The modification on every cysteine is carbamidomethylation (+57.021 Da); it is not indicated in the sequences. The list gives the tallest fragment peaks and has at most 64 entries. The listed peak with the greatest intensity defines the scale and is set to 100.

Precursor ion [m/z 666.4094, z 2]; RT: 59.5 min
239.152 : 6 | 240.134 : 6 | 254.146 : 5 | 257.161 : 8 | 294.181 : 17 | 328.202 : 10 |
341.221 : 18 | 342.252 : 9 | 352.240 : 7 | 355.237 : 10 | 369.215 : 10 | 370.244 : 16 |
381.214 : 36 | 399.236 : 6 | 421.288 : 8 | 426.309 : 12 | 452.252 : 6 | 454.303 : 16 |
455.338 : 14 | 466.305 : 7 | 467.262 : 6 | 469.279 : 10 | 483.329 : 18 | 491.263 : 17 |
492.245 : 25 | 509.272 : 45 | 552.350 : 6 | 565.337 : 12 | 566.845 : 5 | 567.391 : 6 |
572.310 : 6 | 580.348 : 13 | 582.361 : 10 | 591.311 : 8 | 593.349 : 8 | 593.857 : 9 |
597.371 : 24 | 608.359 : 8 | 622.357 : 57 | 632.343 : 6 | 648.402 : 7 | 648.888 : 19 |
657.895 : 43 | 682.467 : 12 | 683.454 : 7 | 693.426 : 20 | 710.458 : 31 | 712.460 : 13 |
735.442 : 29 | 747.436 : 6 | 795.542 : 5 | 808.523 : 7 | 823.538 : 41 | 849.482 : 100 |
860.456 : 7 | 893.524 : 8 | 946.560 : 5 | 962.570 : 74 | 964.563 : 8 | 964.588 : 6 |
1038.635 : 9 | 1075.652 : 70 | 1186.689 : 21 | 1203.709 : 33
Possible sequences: {"KQLLNLLQSFK": "50%", "KQLLNLIQSFK": "50%"}
Leucine and isoleucine cannot be told apart here.
Peak identities, assuming the first: b2-H2O+ at 239.152 | b2-NH3+ at 240.134 | b2+ at 257.161 | y2+ at 294.181 | int(LLN) at 341.221 | a3+ at 342.252 | int(QLL) at 355.237 | b3+ at 370.244 | y3+ at 381.214 | int(LLNL) at 454.303 | b4-NH3+ at 466.305 | int(QLLN) at 469.279 | b4+ at 483.329 | y4-H2O+ at 491.263 | y4-NH3+ at 492.245 | y4+ at 509.272 | b5-NH3+ at 580.348 | b10++ at 593.349 | b5+ at 597.371 | y5+ at 622.357 | parent-NH3++ at 657.895 | a6+ at 682.467 | b6-NH3+ at 693.426 | b6+ at 710.458 | y6+ at 735.442 | a7+ at 795.542 | b7+ at 823.538 | y7+ at 849.482 | y8+ at 962.570 | b9+ at 1038.635 | y9+ at 1075.652 | y10-NH3+ at 1186.689 | y10+ at 1203.709

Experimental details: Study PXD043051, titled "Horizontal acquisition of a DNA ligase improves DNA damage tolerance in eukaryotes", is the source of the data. Origin (species): Adineta vaga. Sample conditions: material: whole animal soluble protein extract. The protein sample was treated with trypsin for digestion. Spectrometer: timsTOF Pro.